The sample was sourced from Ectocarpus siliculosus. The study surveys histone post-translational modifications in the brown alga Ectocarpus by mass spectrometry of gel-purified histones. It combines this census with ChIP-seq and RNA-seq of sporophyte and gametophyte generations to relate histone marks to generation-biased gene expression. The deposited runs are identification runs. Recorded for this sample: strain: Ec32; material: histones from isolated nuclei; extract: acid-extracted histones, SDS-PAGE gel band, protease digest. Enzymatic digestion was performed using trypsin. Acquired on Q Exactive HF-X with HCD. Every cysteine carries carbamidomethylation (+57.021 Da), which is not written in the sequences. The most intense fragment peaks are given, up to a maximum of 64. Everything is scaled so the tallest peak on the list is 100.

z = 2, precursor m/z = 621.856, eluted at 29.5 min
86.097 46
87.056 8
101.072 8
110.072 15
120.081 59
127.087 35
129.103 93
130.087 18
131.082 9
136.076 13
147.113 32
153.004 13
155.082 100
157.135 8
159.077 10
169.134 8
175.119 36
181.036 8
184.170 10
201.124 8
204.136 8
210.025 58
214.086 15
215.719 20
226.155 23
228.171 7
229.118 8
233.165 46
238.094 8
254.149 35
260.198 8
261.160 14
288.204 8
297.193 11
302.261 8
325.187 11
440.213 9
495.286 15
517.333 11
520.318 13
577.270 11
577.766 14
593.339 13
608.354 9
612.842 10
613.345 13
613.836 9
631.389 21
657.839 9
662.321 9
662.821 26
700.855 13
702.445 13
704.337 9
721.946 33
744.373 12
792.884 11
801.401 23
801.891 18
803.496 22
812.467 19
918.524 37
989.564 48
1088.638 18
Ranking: {"GPVADTGKGVTLK": 0.99}
Elemental formula: C54H95N15O18
Theoretical neutral mass: 1241.6980 Da
Explained intensity: 50%
Bonds covered: 9 of 12
Taxon: Ectocarpus siliculosus
Order not fixed by the main ion series: G7-K8, G9-T11
Peak assignments:
155.082,b2+
129.103,y1-H2O+
989.564,y10+
86.097,immonium L/I
918.524,y9+
127.087,a2+
254.149,b3+
147.113,y1+
226.155,a3+
803.496,y8+
1088.638,y11+
130.087,y1-NH3+
495.286,y10++
613.345,precursor-NH3++
593.339,y12++
702.445,y7+
325.187,b4+
297.193,a4+
517.333,y5+
159.077,internal TG
612.842,precursor-H2O++
440.213,b5+
131.082,internal TG-CO
260.198,y2+
201.124,internal VT